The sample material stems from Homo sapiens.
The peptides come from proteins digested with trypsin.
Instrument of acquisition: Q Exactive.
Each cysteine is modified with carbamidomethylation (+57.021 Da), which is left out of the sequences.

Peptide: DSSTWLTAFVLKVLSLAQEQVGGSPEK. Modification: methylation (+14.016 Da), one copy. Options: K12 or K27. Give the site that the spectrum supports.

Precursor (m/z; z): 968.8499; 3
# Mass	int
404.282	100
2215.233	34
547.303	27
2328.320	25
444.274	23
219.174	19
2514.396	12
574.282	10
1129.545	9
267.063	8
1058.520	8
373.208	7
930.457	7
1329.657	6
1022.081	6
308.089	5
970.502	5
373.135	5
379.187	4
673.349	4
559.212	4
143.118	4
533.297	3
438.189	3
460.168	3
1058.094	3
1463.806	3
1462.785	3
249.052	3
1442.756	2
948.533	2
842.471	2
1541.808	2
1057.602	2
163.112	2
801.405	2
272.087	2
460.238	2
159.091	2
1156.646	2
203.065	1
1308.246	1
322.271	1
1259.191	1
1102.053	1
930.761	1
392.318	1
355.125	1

So it is K12: DSSTWLTAFVLK(+14.02)VLSLAQEQVGGSPEK. Ion(s) y6 at 574.282, y10 at 1058.520 and y11 at 1129.545: match for K12, no match for K27.

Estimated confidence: fairly high
Annotation:
| m/z | ion |
|---|---|
| 2215.233 | y21 |
| 2328.320 | y22 |
| 2514.396 | y23 |
| 574.282 | y6 |
| 1129.545 | y11 |
| 1058.520 | y10 |
| 373.208 | y3 |
| 930.457 | y9 |
| 1329.657 | y13 |
| 1022.081 | y19²⁺ |
| 373.135 | b4-H2O |
| 673.349 | y7 |
| 559.212 | b5-H2O |
| 1462.785 | b13 |
| 1442.756 | y14 |
| 948.533 | y18²⁺ |
| 842.471 | y16²⁺ |
| 1541.808 | y15 |
| 1057.602 | y20²⁺ |
| 801.405 | y8 |
| 272.087 | b3-H2O |
| 460.238 | y4 |
| 159.091 | Imm-W |
| 203.065 | b2 |
| 1308.246 | y24²⁺ |